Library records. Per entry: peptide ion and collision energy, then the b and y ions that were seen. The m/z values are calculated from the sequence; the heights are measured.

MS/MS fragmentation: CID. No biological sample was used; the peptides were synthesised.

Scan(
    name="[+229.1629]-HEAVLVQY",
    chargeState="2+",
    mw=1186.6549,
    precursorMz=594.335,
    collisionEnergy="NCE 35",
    mz=[310.140, 333.692, 390.234, 409.208, 439.768, 496.272, 503.798, 522.292, 567.309, 621.361, 666.377, 779.461, 878.530],
    I=[18, 6, 29, 5, 34, 1, 100, 6, 4, 1, 18, 26, 61],
    label=["y2", "b4++", "b5++", "y3", "b6++", "b2", "b7++", "y4", "b3", "y5", "b4", "b5", "b6"]
)

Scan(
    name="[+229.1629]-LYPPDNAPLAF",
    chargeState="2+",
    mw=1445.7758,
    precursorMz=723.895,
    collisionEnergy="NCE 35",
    mz=[343.254, 447.260, 506.318, 518.297, 603.370, 632.340, 700.423, 815.450, 929.493, 941.473, 1000.530, 1104.536, 1210.667],
    I=[14, 45, 37, 4, 2, 37, 4, 4, 6, 29, 100, 18, 6],
    label=["b1", "y4", "b2", "y5", "b3", "y6", "b4", "b5", "b6", "y9", "b7", "y10", "b9"]
)

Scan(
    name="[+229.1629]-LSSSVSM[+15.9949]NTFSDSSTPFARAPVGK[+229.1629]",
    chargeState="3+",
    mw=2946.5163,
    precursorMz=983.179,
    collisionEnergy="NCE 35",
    mz=[586.361, 629.418, 700.456, 703.419, 723.917, 937.486, 949.004, 1171.715, 1172.594, 1359.795, 1386.677, 1501.704],
    I=[10, 10, 10, 20, 100, 10, 10, 10, 10, 10, 10, 30],
    label=["y9++", "y4", "y5", "b5", "y12++", "b7", "y16++", "y9", "y20++", "y11", "b11", "b12"]
)

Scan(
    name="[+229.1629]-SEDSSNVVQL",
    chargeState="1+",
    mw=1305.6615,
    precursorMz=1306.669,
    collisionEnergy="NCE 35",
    mz=[446.245, 561.272, 648.304, 735.336, 849.379, 948.447, 1047.516, 1175.574],
    I=[3, 35, 5, 6, 42, 89, 100, 77],
    label=["b2", "b3", "b4", "b5", "b6", "b7", "b8", "b9"]
)

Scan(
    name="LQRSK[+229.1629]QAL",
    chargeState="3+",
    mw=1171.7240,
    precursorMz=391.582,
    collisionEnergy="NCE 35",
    mz=[132.102, 203.139, 242.150, 243.145, 331.198, 344.731, 398.251, 421.774, 466.298, 485.283, 521.322, 530.327],
    I=[8, 11, 9, 2, 2, 2, 3, 14, 71, 52, 100, 51],
    label=["y1", "y2", "b2", "b4++", "y3", "y4++", "b3", "b5++", "y6++", "b4", "b7++", "y7++"]
)

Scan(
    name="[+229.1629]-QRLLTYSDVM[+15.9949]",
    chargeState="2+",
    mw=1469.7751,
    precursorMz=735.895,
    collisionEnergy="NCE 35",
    mz=[265.122, 467.181, 502.808, 514.330, 546.324, 603.838, 627.414, 630.244, 653.372, 841.546, 1004.609, 1206.668, 1305.736],
    I=[1, 1, 2, 2, 1, 100, 1, 1, 31, 2, 2, 3, 2],
    label=["y2", "y4", "b6++", "b2", "b7++", "b8++", "b3", "y5", "b9++", "b5", "b6", "b8", "b9"]
)

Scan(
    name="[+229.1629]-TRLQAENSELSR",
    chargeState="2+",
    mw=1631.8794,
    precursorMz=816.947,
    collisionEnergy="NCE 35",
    mz=[262.151, 331.218, 375.235, 464.774, 487.319, 504.278, 521.796, 565.312, 573.791, 591.310, 600.403, 629.833, 651.842, 686.375, 705.353, 728.462, 729.891, 799.499, 834.395, 905.432, 928.541, 1033.491, 1042.584, 1129.616, 1146.575, 1258.659, 1302.676, 1371.743, 1458.775],
    I=[2, 4, 23, 3, 11, 4, 4, 8, 3, 9, 4, 43, 7, 16, 47, 11, 36, 100, 5, 12, 41, 10, 10, 6, 33, 42, 1, 10, 24],
    label=["y2", "b1", "y3", "b6++", "b2", "y4", "b7++", "b8++", "y10++", "y5", "b3", "b9++", "y11++", "b10++", "y6", "b4", "b11++", "b5", "y7", "y8", "b6", "y9", "b7", "b8", "y10", "b9", "y11", "b10", "b11"]
)

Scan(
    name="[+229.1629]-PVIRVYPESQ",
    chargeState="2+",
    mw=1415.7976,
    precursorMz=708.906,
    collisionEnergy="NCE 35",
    mz=[234.108, 327.223, 363.151, 397.776, 426.291, 460.204, 479.308, 496.264, 527.834, 539.375, 545.798, 592.355, 623.267, 635.871, 695.477, 794.545, 878.437, 957.608, 991.521, 1054.661, 1090.589, 1183.704, 1270.736],
    I=[8, 1, 1, 4, 10, 28, 19, 1, 12, 7, 2, 71, 11, 100, 12, 7, 9, 43, 10, 1, 6, 15, 14],
    label=["y2", "b1", "y3", "b5++", "b2", "y4", "b6++", "y8++", "b7++", "b3", "y9++", "b8++", "y5", "b9++", "b4", "b5", "y7", "b6", "y8", "b7", "y9", "b8", "b9"]
)

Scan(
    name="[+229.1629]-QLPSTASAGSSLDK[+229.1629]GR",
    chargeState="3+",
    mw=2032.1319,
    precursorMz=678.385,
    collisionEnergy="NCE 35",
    mz=[232.140, 295.203, 352.716, 358.229, 409.258, 452.774, 471.313, 496.290, 524.801, 560.320, 568.366, 589.398, 603.836, 639.354, 655.398, 689.878, 704.425, 733.394, 756.445, 781.920, 817.509, 827.482, 838.462, 901.507, 904.541, 914.514, 930.017, 985.552, 991.573, 1042.573, 1048.595, 1119.632, 1129.605, 1206.664, 1216.637, 1277.701, 1444.748, 1562.834],
    I=[1, 43, 3, 37, 1, 3, 46, 4, 7, 4, 2, 22, 8, 8, 11, 3, 6, 8, 7, 100, 5, 7, 41, 6, 5, 6, 22, 4, 3, 1, 8, 4, 1, 4, 1, 3, 14, 2],
    label=["y2", "y3++", "y4++", "b1", "y5++", "y6++", "b2", "y7++", "y8++", "y9++", "b3", "y3", "y10++", "y11++", "b4", "y12++", "y4", "y13++", "b5", "y14++", "y5", "b6", "y15++", "b14++", "y6", "b7", "b15++", "b8", "y7", "b9", "y8", "y9", "b10", "y10", "b11", "y11", "b13", "y14"]
)